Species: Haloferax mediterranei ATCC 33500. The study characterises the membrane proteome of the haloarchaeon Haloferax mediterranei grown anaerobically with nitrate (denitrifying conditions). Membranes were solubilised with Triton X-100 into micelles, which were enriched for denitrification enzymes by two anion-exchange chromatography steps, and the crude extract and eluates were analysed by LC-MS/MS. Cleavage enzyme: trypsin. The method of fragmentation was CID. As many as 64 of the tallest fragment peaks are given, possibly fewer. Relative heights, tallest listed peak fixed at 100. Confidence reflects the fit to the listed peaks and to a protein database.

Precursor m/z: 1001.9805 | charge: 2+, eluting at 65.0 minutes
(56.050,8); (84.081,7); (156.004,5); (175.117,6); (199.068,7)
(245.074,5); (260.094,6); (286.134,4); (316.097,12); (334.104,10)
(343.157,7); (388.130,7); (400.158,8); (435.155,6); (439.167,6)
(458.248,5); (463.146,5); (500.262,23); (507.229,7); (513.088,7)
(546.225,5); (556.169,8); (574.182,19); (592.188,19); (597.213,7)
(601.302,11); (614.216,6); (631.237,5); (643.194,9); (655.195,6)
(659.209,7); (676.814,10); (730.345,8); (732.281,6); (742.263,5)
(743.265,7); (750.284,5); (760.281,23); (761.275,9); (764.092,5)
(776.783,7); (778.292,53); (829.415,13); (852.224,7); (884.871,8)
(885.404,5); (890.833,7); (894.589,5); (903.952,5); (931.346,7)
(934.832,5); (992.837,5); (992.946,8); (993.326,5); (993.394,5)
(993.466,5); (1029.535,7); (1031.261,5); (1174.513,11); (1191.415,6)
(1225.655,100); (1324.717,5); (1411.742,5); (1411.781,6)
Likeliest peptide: EGM[Oxidation]EESVPVTVVETPPMR (very high, 99%)
Mods: oxidation on M3
Molecular formula: C84H139N21O31S2
Calculated monoisotopic mass: 2001.9387 Da
Precursor error: +3.9 ppm
Bond coverage: 11 of 17
Protein match: Large ribosomal subunit protein uL3 (rplC, I3R7Q9)
Position in protein: 64-81
Stretches of unproven order: E1-M3, P8-V9, T10-V11, P15-M17
Matched peaks:
(56.050,8) none; (84.081,7) none; (156.004,5) none; (175.117,6) y1; (199.068,7) none
(245.074,5) none; (260.094,6) none; (286.134,4) none; (316.097,12) b3-H2O; (334.104,10) b3
(343.157,7) none; (388.130,7) none; (400.158,8) none; (435.155,6) none; (439.167,6) none
(458.248,5) none; (463.146,5) b4; (500.262,23) y4; (507.229,7) none; (513.088,7) none
(546.225,5) none; (556.169,8) none; (574.182,19) b5-H2O; (592.188,19) b5; (597.213,7) none
(601.302,11) y5; (614.216,6) none; (631.237,5) none; (643.194,9) none; (655.195,6) none
(659.209,7) none; (676.814,10) none; (730.345,8) y6; (732.281,6) none; (742.263,5) none
(743.265,7) none; (750.284,5) none; (760.281,23) b7-H2O; (761.275,9) none; (764.092,5) none
(776.783,7) none; (778.292,53) b7; (829.415,13) y7; (852.224,7) none; (884.871,8) none
(885.404,5) none; (890.833,7) none; (894.589,5) none; (903.952,5) none; (931.346,7) none
(934.832,5) none; (992.837,5) none; (992.946,8) parent-H2O^2; (993.326,5) none; (993.394,5) none
(993.466,5) parent-NH3^2; (1029.535,7) y9; (1031.261,5) none; (1174.513,11) b11; (1191.415,6) none
(1225.655,100) y11; (1324.717,5) y12; (1411.742,5) y13; (1411.781,6) none